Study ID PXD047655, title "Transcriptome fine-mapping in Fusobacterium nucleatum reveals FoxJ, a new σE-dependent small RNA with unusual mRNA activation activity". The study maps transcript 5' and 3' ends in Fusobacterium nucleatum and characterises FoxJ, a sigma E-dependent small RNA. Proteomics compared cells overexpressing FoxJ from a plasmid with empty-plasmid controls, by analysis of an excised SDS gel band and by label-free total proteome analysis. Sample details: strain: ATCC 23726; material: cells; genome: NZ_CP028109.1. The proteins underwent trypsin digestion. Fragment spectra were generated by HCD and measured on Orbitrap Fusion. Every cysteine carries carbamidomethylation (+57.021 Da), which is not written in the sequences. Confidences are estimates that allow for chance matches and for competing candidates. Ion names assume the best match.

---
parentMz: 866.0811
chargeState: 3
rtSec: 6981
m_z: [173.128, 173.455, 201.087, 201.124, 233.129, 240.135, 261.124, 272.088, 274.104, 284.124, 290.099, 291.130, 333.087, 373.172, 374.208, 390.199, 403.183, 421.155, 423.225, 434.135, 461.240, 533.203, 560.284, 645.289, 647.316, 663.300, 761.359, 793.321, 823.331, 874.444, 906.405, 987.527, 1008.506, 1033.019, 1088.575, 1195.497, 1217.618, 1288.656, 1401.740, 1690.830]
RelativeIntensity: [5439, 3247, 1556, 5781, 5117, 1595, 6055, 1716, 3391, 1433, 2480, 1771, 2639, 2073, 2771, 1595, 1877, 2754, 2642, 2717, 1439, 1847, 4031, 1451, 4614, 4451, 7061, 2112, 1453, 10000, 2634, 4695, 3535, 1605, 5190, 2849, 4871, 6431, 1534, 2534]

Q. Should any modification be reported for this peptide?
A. None.

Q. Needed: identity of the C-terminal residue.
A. K (lysine).

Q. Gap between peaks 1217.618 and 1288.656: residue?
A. The peaks are 71.038 apart, matching alanine (A) with residue mass 71.037.

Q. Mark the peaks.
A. y7 at 874.44 | y6 at 761.36 | y11 at 1288.66 | internal PY at 261.12 | b2 at 201.12 | a2 at 173.13 | y9 at 1088.58 | internal PY-CO at 233.13 | y10 at 1217.62 | y8 at 987.53 | y5 at 647.32 | internal PYLSSD at 663.30 | y4 at 560.28 | internal TGD at 274.10 | b11 at 1195.50 | internal PYL at 374.21 | internal CPY at 421.16 | internal TGDC at 434.14 | y3 at 423.23 | internal GDC at 333.09 | b8 at 906.41 | y15 at 1690.83 | internal SSD at 290.10 | b7 at 793.32 | b4 at 373.17 | internal LSSD at 403.18 | b5 at 533.20 | internal SSD-H2O at 272.09 | b3-H2O at 240.14 | internal AE at 201.09 | y12 at 1401.74 | internal PYLS at 461.24

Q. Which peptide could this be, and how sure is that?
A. VTGDCPYLSSDIAETILNSHFEK (secure)

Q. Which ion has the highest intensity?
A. Identity of m/z 874.444: y7 - the last 7 residues (LNSHFEK), charge 1+.

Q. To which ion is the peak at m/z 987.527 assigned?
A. Ion y8 is the peak at m/z 987.527: the last 8 residues (ILNSHFEK), charge 1+.

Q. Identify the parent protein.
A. Cytidylyltransferase (spsF, D5RFG0), residues 434 to 456.